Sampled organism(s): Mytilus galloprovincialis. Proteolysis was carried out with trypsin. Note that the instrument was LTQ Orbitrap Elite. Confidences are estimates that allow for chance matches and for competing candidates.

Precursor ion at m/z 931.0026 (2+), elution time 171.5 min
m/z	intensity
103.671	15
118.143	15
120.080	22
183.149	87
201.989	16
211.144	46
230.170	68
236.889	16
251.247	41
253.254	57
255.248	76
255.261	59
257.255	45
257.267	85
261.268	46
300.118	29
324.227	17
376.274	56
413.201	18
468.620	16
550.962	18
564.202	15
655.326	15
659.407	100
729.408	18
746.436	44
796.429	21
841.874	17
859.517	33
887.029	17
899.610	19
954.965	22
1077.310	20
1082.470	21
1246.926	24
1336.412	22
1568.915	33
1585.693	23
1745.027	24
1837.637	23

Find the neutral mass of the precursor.
1859.991 Da, i.e. (m/z − 1.00728) × 2.

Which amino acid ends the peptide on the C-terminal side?
Lysine, K.

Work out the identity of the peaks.
376.274 [y1], 659.407 [y3], 746.436 [y4], 859.517 [y5], 300.118 [b3], 413.201 [b4], 655.326 [b6], 729.408 [y4-NH3], 324.227 [PLL internal], 230.170 [cleaved tag]

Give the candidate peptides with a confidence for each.
SDPLLEISM(+15.99)ISPWK(+229.16) (prob. 0.99)

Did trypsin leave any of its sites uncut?
No site was missed.